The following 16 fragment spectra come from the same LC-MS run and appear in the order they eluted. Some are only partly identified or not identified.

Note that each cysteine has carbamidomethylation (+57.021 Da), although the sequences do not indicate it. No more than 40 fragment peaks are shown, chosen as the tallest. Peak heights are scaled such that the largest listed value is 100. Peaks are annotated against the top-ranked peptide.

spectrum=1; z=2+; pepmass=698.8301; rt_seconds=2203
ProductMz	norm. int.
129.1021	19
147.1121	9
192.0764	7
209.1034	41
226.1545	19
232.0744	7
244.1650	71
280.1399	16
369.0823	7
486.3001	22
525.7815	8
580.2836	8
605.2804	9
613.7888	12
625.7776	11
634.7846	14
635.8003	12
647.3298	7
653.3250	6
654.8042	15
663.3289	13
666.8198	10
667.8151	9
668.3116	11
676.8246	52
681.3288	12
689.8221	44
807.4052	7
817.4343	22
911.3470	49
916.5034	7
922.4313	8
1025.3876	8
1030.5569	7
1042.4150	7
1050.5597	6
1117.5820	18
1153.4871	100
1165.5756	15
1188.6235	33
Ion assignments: y1 +K at 147.1121, y2 +P at 244.1650, y4 +NK at 486.3001, y10 at 1050.5597, y10++ at 525.7815, y11 +D at 1165.5756, b2 +AC at 232.0744, b9 at 911.3470, b10 +N at 1025.3876, b11 +K at 1153.4871, b12++ +P at 625.7776, y1-H2O at 129.1021, y2-H2O at 226.1545, y12-NH3++ at 654.8042, precursor-H2O++ at 689.8221
Candidate peptides:
1) ACDSGGILDNKPK with a sodium ion in place of a proton (+21.982 Da); the site is not settled (good)

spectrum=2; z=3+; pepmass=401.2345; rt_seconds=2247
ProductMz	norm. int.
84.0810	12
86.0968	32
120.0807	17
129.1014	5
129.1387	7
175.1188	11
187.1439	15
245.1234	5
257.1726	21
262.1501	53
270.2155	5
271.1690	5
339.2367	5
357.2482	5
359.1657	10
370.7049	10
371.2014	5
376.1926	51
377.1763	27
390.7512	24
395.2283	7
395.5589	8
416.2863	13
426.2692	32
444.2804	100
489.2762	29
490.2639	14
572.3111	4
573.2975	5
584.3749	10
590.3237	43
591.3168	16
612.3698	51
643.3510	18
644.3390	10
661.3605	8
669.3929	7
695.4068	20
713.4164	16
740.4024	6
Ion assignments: y1 +R at 175.1188, y2 +S at 262.1501, y4 +VQ at 489.2762, y5 +T at 590.3237, y6 +A at 661.3605, b6 at 612.3698, b7 +T at 713.4164, y2-NH3 at 245.1234, y5-H2O at 572.3111, y5-NH3 at 573.2975, y6-H2O at 643.3510, y6-NH3 at 644.3390, b7-H2O at 695.4068, a6 at 584.3749, precursor-H2O+++ at 395.2283, precursor-NH3+++ at 395.5589, imm L/I at 86.0968
Candidate peptides:
1) VLNLTATVQSR (firm)

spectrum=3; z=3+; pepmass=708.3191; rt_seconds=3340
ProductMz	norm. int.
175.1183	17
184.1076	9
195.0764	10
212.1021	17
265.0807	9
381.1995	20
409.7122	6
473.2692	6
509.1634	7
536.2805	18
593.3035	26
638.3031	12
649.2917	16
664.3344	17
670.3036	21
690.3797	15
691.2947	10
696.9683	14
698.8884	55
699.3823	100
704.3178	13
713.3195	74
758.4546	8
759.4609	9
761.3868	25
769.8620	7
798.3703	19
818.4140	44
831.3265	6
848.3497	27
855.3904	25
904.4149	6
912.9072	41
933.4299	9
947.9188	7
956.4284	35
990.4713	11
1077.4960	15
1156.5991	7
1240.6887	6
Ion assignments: nothing assigned
Candidate peptides: not identified

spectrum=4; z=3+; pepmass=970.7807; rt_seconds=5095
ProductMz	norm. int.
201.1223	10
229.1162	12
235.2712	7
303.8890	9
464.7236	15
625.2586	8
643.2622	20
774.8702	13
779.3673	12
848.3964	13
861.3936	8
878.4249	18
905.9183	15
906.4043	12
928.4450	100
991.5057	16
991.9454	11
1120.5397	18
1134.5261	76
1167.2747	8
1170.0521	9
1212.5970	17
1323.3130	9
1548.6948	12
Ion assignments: nothing assigned
Candidate peptides: unassigned

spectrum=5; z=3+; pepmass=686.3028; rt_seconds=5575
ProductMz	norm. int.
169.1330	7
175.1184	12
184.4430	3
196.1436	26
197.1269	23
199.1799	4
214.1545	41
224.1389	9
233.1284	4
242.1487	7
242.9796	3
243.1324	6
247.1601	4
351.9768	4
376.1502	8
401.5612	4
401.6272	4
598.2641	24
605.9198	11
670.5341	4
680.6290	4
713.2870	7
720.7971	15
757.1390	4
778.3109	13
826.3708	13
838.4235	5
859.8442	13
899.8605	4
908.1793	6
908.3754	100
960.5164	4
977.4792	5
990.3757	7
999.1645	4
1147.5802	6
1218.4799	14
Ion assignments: y1 +R at 175.1184, y4 +YME at 598.2641, y5 +D at 713.2870, y6 +I at 826.3708, y11++ at 720.7971, y12++ +D at 778.3109, y13++ +Y at 859.8442, y14++ +P at 908.3754, y14+++ at 605.9198, b2 +QI at 242.1487, y14-NH3++ at 899.8605, b2-H2O at 224.1389, a2 at 214.1545, precursor-NH3+++ at 680.6290, internal PYD at 376.1502
Candidate peptides:
1) QIPYDVQYSDIDYMER with a sodium ion in place of a proton (+21.982 Da) (unlocalised) (good)

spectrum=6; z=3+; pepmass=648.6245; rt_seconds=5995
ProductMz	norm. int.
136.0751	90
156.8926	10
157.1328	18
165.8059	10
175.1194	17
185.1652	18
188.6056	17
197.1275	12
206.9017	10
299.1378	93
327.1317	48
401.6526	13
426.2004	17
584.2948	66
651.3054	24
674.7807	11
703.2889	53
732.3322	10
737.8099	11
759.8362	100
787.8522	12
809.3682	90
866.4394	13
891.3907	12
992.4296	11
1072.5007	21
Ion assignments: y1 +R at 175.1194, y11++ at 674.7807, y12++ +G at 703.2889, y13++ +L at 759.8362, y14++ +V at 809.3682, b2 +YY at 327.1317, b3 +V at 426.2004, a2 at 299.1378, imm Y at 136.0751
Candidate peptides:
1) YYVLGATFYPGPECER, carrying a sodium ion in place of a proton (+21.982 Da) at an undetermined site (tentative)

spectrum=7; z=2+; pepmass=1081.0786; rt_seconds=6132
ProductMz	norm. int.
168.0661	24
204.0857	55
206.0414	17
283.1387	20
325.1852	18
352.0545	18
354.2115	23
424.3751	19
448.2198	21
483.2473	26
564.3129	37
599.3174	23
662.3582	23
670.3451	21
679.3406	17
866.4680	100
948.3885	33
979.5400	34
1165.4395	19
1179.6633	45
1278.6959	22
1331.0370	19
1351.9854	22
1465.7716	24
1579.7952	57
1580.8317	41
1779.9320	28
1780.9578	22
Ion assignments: y6 at 599.3174, y7 +A at 670.3451, y9 +PV at 866.4680, y10 +L at 979.5400, y12 +VT at 1179.6633, y16 at 1579.7952, y18 +TV at 1779.9320, b3 +GPQ at 283.1387, b5 +VT at 483.2473, b6-H2O at 564.3129, b7-H2O at 679.3406, internal PQV at 325.1852
Candidate peptides:
1) GPQVTVDGEVVTLPVATGHVSV (good)

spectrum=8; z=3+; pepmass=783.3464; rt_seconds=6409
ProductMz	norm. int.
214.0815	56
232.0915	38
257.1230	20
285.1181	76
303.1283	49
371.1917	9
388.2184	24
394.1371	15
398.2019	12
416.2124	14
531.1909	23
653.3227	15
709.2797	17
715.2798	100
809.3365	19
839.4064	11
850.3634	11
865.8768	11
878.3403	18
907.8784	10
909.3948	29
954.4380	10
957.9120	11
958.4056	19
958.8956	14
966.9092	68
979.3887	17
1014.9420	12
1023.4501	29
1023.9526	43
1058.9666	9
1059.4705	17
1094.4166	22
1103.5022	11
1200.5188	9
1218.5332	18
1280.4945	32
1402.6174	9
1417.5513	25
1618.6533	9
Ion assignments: y3 +CNT at 394.1371, y4 +H at 531.1909, y6 +PS at 715.2798, y7 +Y at 878.3403, y8 +T at 979.3887, y9 +D at 1094.4166, y10 +W at 1280.4945, y11 +H at 1417.5513, y11++ at 709.2797, y13++ +SL at 809.3365, y14++ +I at 865.8768, y15++ +S at 909.3948, y16++ +D at 966.9092, y17++ +I at 1023.4501, y18++ +A at 1058.9666, b3 +SGS at 232.0915, b4 +A at 303.1283, b5 +I at 416.2124, y17-NH3++ at 1014.9420, b3-H2O at 214.0815, b4-H2O at 285.1181, b5-H2O at 398.2019, a5 at 388.2184, y17++ iso1 at 1023.9526, y18++ iso1 at 1059.4705
Candidate peptides:
1) SGSAIDSISLHWDTYPSHCNT (firm)

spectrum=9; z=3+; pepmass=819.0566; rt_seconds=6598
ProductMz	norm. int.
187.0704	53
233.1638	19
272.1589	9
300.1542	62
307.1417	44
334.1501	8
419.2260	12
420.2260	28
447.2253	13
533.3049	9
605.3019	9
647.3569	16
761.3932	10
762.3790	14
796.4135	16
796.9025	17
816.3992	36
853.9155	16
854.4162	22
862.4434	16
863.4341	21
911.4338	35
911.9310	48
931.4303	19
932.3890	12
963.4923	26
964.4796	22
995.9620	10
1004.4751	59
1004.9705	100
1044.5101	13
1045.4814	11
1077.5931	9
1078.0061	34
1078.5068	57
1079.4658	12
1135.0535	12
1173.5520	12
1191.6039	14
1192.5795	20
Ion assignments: y2 +CK at 307.1417, y3 +L at 420.2260, y4 +I at 533.3049, y5 +N at 647.3569, y6 +N[+0.9840] at 762.3790, y7 +T at 863.4341, y8 +T at 964.4796, y10 +DL at 1192.5795, y14++ at 796.9025, y15++ +D at 854.4162, y16++ +D at 911.9310, y17++ +W at 1004.9705, y18++ +F at 1078.5068, y19++ +L at 1135.0535, b2 +GE at 187.0704, b3 +L at 300.1542, b4 +F at 447.2253, y17-H2O++ at 995.9620, a3 at 272.1589
Candidate peptides:
1) GELFWDDGQSKDLTTN[+0.9840]NILCK (fair)
2) GELFWDDGQ[+0.9840]SKDLTTNNILCK (speculative)
3) GELFWDDGQSKDLTTNN[+0.9840]ILCK (speculative)
These differ only in where the modification sits.

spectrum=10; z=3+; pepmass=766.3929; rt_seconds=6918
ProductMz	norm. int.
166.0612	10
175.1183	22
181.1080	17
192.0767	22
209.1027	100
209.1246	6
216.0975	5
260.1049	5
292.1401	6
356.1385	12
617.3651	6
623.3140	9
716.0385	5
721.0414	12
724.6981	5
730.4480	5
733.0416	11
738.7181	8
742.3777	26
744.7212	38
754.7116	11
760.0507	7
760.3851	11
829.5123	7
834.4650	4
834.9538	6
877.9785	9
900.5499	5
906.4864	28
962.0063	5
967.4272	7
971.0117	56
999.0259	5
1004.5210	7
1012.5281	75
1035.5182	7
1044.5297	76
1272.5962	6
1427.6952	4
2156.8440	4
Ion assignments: y1 +R at 175.1183, y5 at 623.3140, y14++ at 834.4650, y15++ +S at 877.9785, y16++ +G at 906.4864, y17++ +E at 971.0117, y18++ +M[+15.9949] at 1044.5297, y19+++ +H at 742.3777, b2 +AH at 209.1027, b3 +M[+15.9949] at 356.1385, y17-H2O++ at 962.0063, y18-CH4SO++ at 1012.5281, y18-H2O++ at 1035.5182, b3-CH4SO at 292.1401, a2 at 181.1080, precursor-CH4SO+++ at 744.7212, precursor-H2O+++ at 760.0507, precursor-NH3+++ at 760.3851
Candidate peptides:
1) AHM[+15.9949]EGSTVVRPLLHEFVSDR selected as M+1 (good)

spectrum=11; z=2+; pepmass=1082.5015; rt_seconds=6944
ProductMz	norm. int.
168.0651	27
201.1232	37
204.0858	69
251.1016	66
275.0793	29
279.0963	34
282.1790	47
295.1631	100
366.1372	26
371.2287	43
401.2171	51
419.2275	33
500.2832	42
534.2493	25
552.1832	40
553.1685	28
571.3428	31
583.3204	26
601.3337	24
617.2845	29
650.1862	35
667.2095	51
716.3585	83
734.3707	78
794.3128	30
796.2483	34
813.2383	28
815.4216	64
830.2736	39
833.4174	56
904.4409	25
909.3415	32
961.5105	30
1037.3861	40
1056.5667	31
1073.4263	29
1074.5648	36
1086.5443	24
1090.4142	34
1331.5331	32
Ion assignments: y2 +YI at 295.1631, y9 at 1090.4142, y11 +QL at 1331.5331, b2 +VT at 201.1232, b4 +VA at 371.2287, b7 +FTD at 734.3707, b9 +VQ at 961.5105, b10 +L at 1074.5648, b3-H2O at 282.1790, b5-H2O at 500.2832, b6-H2O at 601.3337, b7-H2O at 716.3585, b8-H2O at 815.4216, b10-H2O at 1056.5667, internal YD-CO at 251.1016, internal CN at 275.0793, internal YD at 279.0963, internal TVAF at 419.2275, internal CNYD at 553.1685
Candidate peptides:
1) VTVAFTDVQLEGGCNYDYI (good)

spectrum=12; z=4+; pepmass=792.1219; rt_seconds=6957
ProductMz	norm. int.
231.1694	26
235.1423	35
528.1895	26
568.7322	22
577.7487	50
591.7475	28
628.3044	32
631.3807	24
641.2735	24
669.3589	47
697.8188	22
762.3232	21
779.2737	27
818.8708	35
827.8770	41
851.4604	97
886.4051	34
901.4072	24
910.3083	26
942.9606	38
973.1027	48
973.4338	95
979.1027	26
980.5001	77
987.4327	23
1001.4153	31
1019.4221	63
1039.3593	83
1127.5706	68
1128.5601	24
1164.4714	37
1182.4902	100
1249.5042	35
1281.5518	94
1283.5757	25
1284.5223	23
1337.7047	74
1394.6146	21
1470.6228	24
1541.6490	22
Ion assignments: y2 +IV at 231.1694, y16++ at 886.4051, y17++ +L at 942.9606, b5 at 628.3044, b9 at 1019.4221, b10 +Y at 1182.4902, b10++ at 591.7475, b11 +V at 1281.5518, b11++ at 641.2735, b12 +L at 1394.6146, b12++ at 697.8188, b26+++ at 979.1027, b9-H2O at 1001.4153, b10-H2O at 1164.4714, a2 at 235.1423, internal PGDEE at 528.1895
Candidate peptides:
1) VYDLHGSCSYVLASVCHPKPGDEEFSIV (tentative)

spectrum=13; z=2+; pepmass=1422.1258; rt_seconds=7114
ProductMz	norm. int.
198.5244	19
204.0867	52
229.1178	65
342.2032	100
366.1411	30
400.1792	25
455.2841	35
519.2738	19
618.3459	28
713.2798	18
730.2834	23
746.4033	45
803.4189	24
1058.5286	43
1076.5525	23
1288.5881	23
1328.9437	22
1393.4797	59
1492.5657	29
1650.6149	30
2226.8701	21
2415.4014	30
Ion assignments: b2 +VE at 229.1178, b3 +I at 342.2032, b4 +L at 455.2841, b5 +Y at 618.3459, b6 +Q at 746.4033, b7 +G at 803.4189, b9 +SW at 1076.5525, y13-H2O at 1492.5657, b9-H2O at 1058.5286, internal DANV at 400.1792
Candidate peptides:
1) VEILYQGSWGTVCDDSWDTNDANVV (good)

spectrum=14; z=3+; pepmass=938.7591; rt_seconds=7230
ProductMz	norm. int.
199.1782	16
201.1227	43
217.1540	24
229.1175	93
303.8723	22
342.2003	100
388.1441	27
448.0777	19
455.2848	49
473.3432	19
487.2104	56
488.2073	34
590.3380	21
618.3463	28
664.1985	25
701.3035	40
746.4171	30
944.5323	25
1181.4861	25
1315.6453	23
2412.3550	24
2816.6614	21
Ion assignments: y2 +VV at 217.1540, b2 +VE at 229.1175, b3 +I at 342.2003, b4 +L at 455.2848, b5 +Y at 618.3463, a2 at 201.1227, internal SDAN at 388.1441
Candidate peptides:
1) VEILYQGSWGTVCDDSWDVSDANVV (good)

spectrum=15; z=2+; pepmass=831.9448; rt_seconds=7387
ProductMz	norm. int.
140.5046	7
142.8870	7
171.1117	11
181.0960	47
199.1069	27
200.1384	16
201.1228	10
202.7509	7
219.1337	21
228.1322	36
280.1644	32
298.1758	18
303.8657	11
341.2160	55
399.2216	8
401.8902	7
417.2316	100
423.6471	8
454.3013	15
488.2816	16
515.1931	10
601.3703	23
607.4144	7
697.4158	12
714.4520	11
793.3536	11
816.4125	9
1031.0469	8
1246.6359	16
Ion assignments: y2 +VT at 219.1337, y4 +PT at 417.2316, b2 +NL at 228.1322, b3 +I at 341.2160, b4 +I at 454.3013, b5 +F at 601.3703, b6 +L at 714.4520, b12 at 1246.6359, y2-H2O at 201.1228, y4-H2O at 399.2216, b6-NH3 at 697.4158, a2 at 200.1384, internal LG at 171.1117, internal PT-H2O at 181.0960, internal PT at 199.1069, internal VPT-H2O at 280.1644, internal VPT at 298.1758
Candidate peptides:
1) NLIIFLGDGM[+15.9949]GVPTVT (good)

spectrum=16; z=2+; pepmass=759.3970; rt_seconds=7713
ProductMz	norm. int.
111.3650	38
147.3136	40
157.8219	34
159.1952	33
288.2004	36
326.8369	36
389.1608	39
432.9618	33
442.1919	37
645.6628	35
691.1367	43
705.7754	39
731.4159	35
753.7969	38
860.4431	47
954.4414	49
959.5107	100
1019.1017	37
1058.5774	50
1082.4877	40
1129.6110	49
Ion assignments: y7 at 860.4431, y8 +V at 959.5107, y9 +V at 1058.5774, y10 +A at 1129.6110, b4 at 389.1608, b5-H2O at 442.1919
Candidate peptides:
1) DTATAVVEIQVSER (good)

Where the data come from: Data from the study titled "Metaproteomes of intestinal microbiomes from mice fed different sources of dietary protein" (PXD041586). Conditions of this sample: strain: C57BL/6J; material: feces; treatment: 20% casein protein diet. Enzymatic digestion was performed using trypsin. Fragmentation by HCD; spectra measured on Q Exactive HF.